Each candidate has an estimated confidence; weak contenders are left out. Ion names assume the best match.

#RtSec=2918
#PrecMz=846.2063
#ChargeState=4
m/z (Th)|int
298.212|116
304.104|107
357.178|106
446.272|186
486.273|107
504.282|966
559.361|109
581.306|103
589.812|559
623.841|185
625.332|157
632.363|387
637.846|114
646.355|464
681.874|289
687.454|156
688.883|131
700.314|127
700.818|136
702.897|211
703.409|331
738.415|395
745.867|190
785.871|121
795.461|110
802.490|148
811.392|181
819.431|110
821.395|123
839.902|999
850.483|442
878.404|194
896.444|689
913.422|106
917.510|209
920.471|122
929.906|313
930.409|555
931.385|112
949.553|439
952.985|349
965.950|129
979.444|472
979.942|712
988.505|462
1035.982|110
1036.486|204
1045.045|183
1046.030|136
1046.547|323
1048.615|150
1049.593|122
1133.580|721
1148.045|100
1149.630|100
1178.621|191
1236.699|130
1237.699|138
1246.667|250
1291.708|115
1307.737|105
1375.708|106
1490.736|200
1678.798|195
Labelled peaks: 298.212 -> internal-IIA, 357.178 -> internal-LQD, 446.272 -> y4+, 559.361 -> y5+, 581.306 -> b10-NH3++, 589.812 -> b10++, 623.841 -> y11++, 637.846 -> b11-NH3++, 646.355 -> b11++, 687.454 -> y6+, 702.897 -> b12++, 738.415 -> b13++, 745.867 -> y13++, 811.392 -> y14++, 839.902 -> y15++, 896.444 -> y16++, 917.510 -> y8+, 952.985 -> y17++, 988.505 -> y18++, 1045.045 -> y19++, 1046.547 -> y9+, 1133.580 -> y10+, 1178.621 -> b10+, 1246.667 -> y11+, 1291.708 -> b11+, 1375.708 -> y12+, 1490.736 -> y13+, 1678.798 -> y15+
First choice: ILQDHKSLQDIIAILGMDELSEDDKLTVAR isolated at M+2
Match probability: 0.99
Backbone bonds with an ion: 16 of 29 | Residues the ladder does not order: I1-D10, T27-R30

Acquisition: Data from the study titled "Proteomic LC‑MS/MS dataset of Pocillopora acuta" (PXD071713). Material from Pocillopora acuta was analysed. Sample conditions: material: whole larvae (pool of 10); time: planula larva. Proteins were subjected to digestion with trypsin. The spectra come from Q Exactive HF, and fragmentation was by HCD.